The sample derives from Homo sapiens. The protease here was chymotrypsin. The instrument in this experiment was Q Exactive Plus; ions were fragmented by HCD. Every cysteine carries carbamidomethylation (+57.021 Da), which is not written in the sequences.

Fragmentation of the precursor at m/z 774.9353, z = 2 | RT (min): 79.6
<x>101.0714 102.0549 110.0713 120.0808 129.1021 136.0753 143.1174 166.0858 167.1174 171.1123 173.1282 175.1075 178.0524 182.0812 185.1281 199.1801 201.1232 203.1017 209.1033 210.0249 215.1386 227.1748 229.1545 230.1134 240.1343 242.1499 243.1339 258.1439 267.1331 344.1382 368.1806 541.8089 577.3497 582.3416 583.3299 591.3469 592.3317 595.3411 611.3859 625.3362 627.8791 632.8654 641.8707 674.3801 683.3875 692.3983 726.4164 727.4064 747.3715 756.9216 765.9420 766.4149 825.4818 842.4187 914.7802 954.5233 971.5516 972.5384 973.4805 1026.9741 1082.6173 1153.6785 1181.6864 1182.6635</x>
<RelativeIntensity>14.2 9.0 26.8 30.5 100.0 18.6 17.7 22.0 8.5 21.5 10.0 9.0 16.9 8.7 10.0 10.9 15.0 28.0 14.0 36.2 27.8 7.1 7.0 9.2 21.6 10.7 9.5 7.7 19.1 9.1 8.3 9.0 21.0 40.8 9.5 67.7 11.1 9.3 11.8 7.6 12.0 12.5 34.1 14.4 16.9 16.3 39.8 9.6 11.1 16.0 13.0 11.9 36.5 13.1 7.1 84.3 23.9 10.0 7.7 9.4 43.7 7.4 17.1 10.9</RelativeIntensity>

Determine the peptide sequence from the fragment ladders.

At charge 2+, a precursor m/z of 774.9353 gives a neutral mass of 1547.856 Da.

From a start of water plus a proton (19.018), the y ions read from the C-terminal end:
y1 166.0858: +147.0680 = F
y2 267.1331: +101.0473 = T
y3 368.1806: +101.0475 = T
y5 595.3411: +227.1605 = a mass that would fit K + V
The last y ion falls 953.52 short of MH+, which corresponds to an unresolved gap

Here is the b series, read from the N-terminus and starting from a proton (1.007):
b2 227.1748: +226.1675 = maybe L/I + L/I
b 611.3859: +384.2111 = an unresolved gap
b 726.4164: +115.0305 = D
b 825.4818: +99.0654 = V
b 954.5233: +129.0415 = E
b 1082.6173: +128.0940 = K
b 1181.6864: +99.0691 = V
The whole peptide (MH+ - H2O) lies 349.17 above the last b ion, matching an unresolved gap

From these steps alone: (226.1675 Da)(384.2111 Da)DVEKVTTF.

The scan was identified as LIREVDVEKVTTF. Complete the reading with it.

LI weighs 226.168, for the gap of 226.1675.
REV weighs 384.212, for the gap of 384.2111.
Peptide mass: 1547.856 Da (calculated).

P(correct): 0.99
Annotation:
ion	m/z
imm. E	102.0549
imm. F	120.0808
y1	166.0858
int VT-CO	173.1282
int TT-CO	175.1075
a2	199.1801
int VT	201.1232
int TT	203.1017
b2	227.1748
int EK-H2O	240.1343
int EK	258.1439
y2	267.1331
y3	368.1806
b9(2+)	541.8089
b10-H2O(2+)	582.3416
b10(2+)	591.3469
y5	595.3411
b5	611.3859
b11-H2O(2+)	632.8654
b11(2+)	641.8707
b12-H2O(2+)	683.3875
b12(2+)	692.3983
b6	726.4164
prec-NH3(2+)	766.4149
b7	825.4818
b8	954.5233
b9	1082.6173
b10	1181.6864